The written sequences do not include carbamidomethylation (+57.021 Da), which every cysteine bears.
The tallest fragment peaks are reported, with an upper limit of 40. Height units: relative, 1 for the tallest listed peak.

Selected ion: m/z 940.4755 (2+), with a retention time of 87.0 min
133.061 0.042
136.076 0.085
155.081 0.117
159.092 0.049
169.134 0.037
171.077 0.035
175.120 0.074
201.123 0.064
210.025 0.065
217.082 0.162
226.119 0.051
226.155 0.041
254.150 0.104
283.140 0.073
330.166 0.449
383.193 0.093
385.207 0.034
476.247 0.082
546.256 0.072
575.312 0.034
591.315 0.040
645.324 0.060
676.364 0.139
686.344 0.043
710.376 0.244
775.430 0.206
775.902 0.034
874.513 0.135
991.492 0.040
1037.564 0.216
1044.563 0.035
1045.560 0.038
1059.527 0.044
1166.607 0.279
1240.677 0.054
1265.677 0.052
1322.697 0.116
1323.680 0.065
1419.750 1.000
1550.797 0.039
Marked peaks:
y1 175.120
y4 476.247
y5 575.312
y6 676.364
y7 775.430
y9 1037.564
y10 1166.607
y11 1265.677
y12 1322.697
y13 1419.750
y13 2+ 710.376
y14 1550.797
y14 2+ 775.902
b2 217.082
b3 330.166
int PG 155.081
int VT 201.123
int PGV 254.150
int PGVE 383.193
int PGVEY 546.256
int PGVEYV 645.324
imm. Y 136.076
Shortlist:
1. TDLMPGVEYVVTVTAER: almost certain
Modified residues: none
Molecular formula: C82H134N20O28S
Error: -1.7 ppm
Share of listed intensity explained: 80%
Cleavages seen: 12 of 16
Protein: Tenascin-X (TNXB, P22105)
Taxon: Homo sapiens
Order taken from the database: T1-D2, Y9-V10, T14-E16

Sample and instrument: Sample from Homo sapiens. Recorded for this sample: material: lung tissue; clinical group: lung adenocarcinoma tumor; method: nanoLC-MS/MS, Q Exactive Plus, data-dependent, label-free. Fragmentation technique: HCD.